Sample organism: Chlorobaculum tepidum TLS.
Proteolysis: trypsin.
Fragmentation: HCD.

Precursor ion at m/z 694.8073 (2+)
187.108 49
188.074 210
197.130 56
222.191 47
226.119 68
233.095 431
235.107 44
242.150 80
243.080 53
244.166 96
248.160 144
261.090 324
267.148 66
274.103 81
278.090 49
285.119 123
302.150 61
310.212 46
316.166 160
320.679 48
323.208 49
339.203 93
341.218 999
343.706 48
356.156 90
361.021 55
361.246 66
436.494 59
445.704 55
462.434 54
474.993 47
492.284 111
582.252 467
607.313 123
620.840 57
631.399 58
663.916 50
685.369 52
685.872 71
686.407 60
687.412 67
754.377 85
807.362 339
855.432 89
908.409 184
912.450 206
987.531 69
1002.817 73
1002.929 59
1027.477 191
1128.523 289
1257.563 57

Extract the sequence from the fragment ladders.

The precursor ion at m/z 694.8073 carries charge 2+, so its neutral mass is 1387.600 Da.

y-ion ladder, read starting at the C-terminus, from H2O plus a proton (19.018):
y2 248.160: +229.142 = a gap, perhaps K + T
y3 361.246: +113.086 = L/I
y4 492.284: +131.038 = M
y5 607.313: +115.029 = D
y6 754.377: +147.064 = F
y7 855.432: +101.055 = T
y8 912.450: +57.018 = G
y9 1027.477: +115.027 = D
y10 1128.523: +101.046 = T
y11 1257.563: +129.040 = E
How far from the last y ion to MH+? 131.04 = M

Reading, N- to C-terminus: METDGTFDML(229.142 Da) (unresolved stretches are given as masses). I and L are not distinguished.

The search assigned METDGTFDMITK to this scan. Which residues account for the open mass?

The gap of 229.142 is TK, calculated 229.143.
The whole peptide comes to 1387.600 Da, against 1387.600 measured.

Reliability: 99%
What each peak is: 233.095: a2; 243.080: b2-H2O; 248.160: y2; 261.090: b2; 274.103: int. TDG; 361.246: y3; 492.284: y4; 607.313: y5; 754.377: y6; 855.432: y7; 912.450: y8; 1027.477: y9; 1128.523: y10; 1257.563: y11